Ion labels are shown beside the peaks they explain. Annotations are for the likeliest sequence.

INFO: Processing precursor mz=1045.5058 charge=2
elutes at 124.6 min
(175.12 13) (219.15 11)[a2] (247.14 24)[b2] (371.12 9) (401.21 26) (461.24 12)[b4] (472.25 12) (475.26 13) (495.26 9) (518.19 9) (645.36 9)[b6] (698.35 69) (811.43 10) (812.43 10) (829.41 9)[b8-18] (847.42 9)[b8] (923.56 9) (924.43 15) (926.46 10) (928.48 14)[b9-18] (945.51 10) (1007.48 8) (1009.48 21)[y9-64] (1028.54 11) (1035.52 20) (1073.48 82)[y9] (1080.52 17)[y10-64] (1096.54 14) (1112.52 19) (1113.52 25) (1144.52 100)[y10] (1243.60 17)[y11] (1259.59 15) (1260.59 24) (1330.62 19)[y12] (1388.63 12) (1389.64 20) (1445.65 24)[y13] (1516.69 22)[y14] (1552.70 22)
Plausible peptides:
- FVVDLADSVAPTDIEEGM(+15.99)R(+10.01) (90%)
PTMs: oxidation on M18 and a heavy SILAC label on R19 | Molecular formula: C83[13C]6H142N18[15N]4O33S | Error: +2.7 ppm | Organism: Drosophila melanogaster | Measured neutral mass: 2088.997 Da

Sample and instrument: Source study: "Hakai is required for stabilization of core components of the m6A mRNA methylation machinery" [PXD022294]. Organism of origin: Drosophila melanogaster. Protease used: trypsin. How were the spectra acquired? On Q Exactive Plus, using HCD.